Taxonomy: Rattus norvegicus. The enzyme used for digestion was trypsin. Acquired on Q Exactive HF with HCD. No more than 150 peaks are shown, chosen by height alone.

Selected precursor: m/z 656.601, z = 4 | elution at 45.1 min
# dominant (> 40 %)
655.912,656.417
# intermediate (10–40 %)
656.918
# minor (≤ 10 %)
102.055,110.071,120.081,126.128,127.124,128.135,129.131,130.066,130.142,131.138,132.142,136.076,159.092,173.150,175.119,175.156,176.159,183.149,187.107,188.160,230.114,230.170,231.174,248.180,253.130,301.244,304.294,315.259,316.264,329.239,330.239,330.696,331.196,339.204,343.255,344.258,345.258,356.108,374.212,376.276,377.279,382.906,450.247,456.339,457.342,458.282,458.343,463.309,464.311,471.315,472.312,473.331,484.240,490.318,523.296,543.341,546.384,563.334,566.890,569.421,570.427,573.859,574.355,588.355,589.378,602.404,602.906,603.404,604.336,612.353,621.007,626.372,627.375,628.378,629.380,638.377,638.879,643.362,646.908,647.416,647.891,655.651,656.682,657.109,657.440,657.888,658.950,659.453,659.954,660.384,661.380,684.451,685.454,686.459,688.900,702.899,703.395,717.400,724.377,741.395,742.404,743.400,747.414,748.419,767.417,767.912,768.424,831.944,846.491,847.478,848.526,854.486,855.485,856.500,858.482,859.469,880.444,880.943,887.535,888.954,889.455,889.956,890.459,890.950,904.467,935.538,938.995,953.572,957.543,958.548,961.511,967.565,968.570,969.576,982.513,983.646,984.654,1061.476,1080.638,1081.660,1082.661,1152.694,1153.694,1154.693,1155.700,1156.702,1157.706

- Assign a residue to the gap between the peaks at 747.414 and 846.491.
  Between the peaks lies a gap of 99.077, matching valine (V), for which the residue mass is 99.068.

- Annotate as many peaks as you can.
  - Imm-E, 102.055
- Imm-F, 120.081
- tag reporter, 126.128
- tag reporter, 127.124
- tag reporter, 128.135
- tag reporter, 129.131
- tag reporter, 130.142
- tag reporter, 131.138
- tag reporter 13C, 132.142
- y1, 175.119
- cleaved tag, 230.170
- cleaved tag 13C, 231.174
- a1, 315.259
- a1 13C, 316.264
- y5(2+), 330.696
- y5(2+) 13C, 331.196
- internal PLQ, 339.204
- b1, 343.255
- b1 13C, 344.258
- b1 13C2, 345.258
- y6(2+), 374.212
- y3, 450.247
- b2, 471.315
- y4, 563.334
- b6(2+), 573.859
- b7(2+), 638.377
- b7(2+) 13C, 638.879
- y5-NH3, 643.362
- y5, 660.384
- b8(2+), 702.899
- b8(2+) 13C, 703.395
- y6, 747.414
- y6 13C, 748.419
- b9(2+), 767.417
- b9(2+) 13C, 767.912
- b10(2+), 831.944
- y7, 846.491
- b11-H2O(2+), 880.444
- b11-H2O(2+) 13C, 880.943
- b11(2+), 889.455
- b11(2+) 13C, 889.956
- b11(2+) 13C2, 890.459
- b12(2+), 938.995
- y8, 961.511
- b13(2+), 982.513

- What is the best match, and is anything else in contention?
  {"[TMT6plex]-IQFGNK[TMT6plex]EEEEDVSPLQFR": "almost certain, 99%"}

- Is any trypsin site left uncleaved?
  Count: 1. Location: after K6.

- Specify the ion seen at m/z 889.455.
  Identity of m/z 889.455: b11(2+) - the first 11 residues (IQFGNKEEEED), charge 2+.

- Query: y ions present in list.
  y1, y3, y4, y5, y6, y7 and y8.

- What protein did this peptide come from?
  Elongator complex protein 1 (Elp1, Q8VHU4), residues 486 to 503.